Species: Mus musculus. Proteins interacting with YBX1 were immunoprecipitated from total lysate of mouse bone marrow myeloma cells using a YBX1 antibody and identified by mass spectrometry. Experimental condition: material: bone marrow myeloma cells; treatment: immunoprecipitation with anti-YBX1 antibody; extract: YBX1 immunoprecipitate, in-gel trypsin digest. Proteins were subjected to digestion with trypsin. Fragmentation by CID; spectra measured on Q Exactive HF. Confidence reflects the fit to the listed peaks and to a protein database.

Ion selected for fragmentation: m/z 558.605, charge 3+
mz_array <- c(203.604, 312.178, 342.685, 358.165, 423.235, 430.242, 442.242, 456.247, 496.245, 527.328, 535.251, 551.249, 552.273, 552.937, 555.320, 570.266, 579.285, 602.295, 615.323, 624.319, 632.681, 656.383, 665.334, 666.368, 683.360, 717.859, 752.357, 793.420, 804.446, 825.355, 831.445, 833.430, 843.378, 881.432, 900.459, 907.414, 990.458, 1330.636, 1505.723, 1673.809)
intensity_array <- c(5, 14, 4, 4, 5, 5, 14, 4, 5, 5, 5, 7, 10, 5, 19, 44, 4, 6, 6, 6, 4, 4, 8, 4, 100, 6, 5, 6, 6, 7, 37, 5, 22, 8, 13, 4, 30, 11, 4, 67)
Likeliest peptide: [Carbamidomethyl]-IRDLEFC[Carbamidomethyl]LEEHR [strong, 85%]
PTMs: carbamidomethylation on the N-terminus and carbamidomethylation on C7
Theoretical neutral mass: 1672.7991 Da
Explained intensity: 75%
Protein: Liprin-beta-1 (Ppfibp1, Q8C8U0)
Taxon: Mus musculus
Precursor neutral mass: 1672.793 Da
Identified fragments: 683.360 -> y5; 1673.809 -> precursor; 570.266 -> y4; 831.445 -> b6; 990.458 -> y7; 843.378 -> y6; 555.320 -> b4; 442.242 -> b3; 312.178 -> y2; 665.334 -> y5-H2O; 825.355 -> y6-H2O; 551.249 -> y8-H2O++; 496.245 -> b7++; 552.937 -> precursor-NH3+++; 752.357 -> y11++; 342.685 -> b5++; 358.165 -> internal-DLE; 666.368 -> b5-H2O